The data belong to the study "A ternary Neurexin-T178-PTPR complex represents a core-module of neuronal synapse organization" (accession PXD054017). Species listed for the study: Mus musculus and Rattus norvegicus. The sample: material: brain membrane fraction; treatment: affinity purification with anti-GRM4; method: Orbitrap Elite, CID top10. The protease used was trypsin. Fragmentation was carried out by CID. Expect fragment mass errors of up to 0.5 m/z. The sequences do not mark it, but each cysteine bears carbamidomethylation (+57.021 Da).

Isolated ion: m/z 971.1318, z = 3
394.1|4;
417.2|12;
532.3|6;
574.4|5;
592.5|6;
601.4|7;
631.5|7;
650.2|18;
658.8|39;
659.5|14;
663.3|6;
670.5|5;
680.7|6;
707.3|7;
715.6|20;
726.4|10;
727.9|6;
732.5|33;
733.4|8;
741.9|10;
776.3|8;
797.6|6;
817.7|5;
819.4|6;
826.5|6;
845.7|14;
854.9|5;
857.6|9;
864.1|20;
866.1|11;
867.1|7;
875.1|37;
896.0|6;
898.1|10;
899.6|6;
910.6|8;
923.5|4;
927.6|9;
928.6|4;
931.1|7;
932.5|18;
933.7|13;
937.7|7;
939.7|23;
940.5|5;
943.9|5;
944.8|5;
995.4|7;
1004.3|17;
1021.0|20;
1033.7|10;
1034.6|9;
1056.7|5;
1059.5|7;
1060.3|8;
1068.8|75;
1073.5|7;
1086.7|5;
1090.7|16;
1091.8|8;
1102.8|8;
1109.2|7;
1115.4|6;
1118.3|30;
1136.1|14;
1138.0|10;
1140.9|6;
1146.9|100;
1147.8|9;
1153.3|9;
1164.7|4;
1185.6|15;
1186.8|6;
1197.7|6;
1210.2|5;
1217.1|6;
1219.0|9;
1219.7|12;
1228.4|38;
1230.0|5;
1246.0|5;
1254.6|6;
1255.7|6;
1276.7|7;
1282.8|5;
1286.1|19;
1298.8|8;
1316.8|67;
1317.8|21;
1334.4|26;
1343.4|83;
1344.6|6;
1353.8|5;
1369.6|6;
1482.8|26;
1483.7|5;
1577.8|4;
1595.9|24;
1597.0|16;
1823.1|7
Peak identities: y3+ 417.2, y4+ 532.3, y5+ 631.5, y12++ 658.8, y13++ or y6-NH3+ 715.6, y6+ 732.5, y6+ isotope 733.4, b13++ 741.9, y7+ 845.7, y23+++ 857.6, y16++ 864.1, y8+ 932.5, y8+ isotope 933.7, y17++ 939.7, y18++ 1004.3, y9+ 1033.7, y19++ 1068.8, y10+ 1090.7, y10+ isotope 1091.8, y20++ 1118.3, y21++ 1146.9, b10+ 1185.6, y11+ 1219.7, y22++ 1228.4, b11+ 1282.8, y23++ 1286.1, y12-H2O+ 1298.8, y12+ 1316.8, y12+ isotope 1317.8, y24-H2O++ 1334.4, y24++ 1343.4, b12+ 1353.8, b13+ 1482.8, b13+ isotope 1483.7, b14-H2O+ 1577.8, b14+ 1595.9, b14+ isotope 1597.0
Candidates:
1. LIDDYGVEEEPAELPEGTSLTVDNKR + a sodium ion in place of a proton (+21.982 Da) (site open)	probable
Precursor neutral mass: 2910.374 Da